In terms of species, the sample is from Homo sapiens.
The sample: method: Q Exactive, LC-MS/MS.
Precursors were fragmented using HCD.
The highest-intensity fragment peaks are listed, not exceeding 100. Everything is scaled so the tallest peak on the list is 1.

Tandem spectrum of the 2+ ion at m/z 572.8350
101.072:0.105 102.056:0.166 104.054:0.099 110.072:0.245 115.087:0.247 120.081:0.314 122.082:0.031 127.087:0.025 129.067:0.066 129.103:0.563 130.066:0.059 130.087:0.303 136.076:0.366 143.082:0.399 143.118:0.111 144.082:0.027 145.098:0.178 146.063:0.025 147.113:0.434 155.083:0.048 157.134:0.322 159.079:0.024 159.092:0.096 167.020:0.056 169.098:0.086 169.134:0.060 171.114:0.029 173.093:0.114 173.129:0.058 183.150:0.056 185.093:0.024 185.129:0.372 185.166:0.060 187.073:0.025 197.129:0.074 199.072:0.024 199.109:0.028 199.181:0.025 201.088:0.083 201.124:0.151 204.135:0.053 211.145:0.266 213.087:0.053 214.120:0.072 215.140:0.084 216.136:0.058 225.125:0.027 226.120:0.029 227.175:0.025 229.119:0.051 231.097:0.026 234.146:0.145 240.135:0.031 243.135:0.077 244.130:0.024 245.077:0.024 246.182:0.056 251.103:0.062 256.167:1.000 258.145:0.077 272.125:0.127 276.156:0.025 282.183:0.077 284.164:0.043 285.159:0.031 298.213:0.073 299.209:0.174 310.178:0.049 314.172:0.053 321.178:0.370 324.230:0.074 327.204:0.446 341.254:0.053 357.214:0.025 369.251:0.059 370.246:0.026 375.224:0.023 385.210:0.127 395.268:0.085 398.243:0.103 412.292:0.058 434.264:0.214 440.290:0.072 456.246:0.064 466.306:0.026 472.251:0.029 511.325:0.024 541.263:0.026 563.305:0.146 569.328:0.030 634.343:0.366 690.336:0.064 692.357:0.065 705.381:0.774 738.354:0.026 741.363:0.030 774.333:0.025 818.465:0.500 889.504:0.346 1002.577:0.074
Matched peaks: imm E 102.06 | a2 115.09 | y1-H2O 129.10 | y1-NH3 130.09 | b2 143.08 | y1 147.11 | internal-AL-CO 157.13 | internal-AE-CO 173.09 | internal-IS-CO 173.13 | internal-AL 185.13 | internal-AE 201.09 | internal-IS 201.12 | internal-EI-CO 215.14 | y2-H2O 216.14 | internal-EI-H2O 225.13 | y2 234.15 | internal-EI 243.14 | b3 256.17 | internal-AAE 272.13 | internal-LAL 298.21 | a4 299.21 | internal-AEI 314.17 | y3 321.18 | b4 327.20 | internal-ALAL 369.25 | internal-LAAE 385.21 | a5 412.29 | y4 434.26 | b5 440.29 | b6 511.33 | y5 563.31 | y6 634.34 | y7 705.38 | y8 818.47 | y9 889.50
ID: AALALAAEISSK
Estimated confidence: secure, 99%
Formula: C50H89N13O17
Theoretical neutral mass: 1143.6499 Da
Explained intensity: 67%
Cleavages seen: 10 of 11
Observed mass: 1143.655 Da
Residues whose order the peaks leave open: none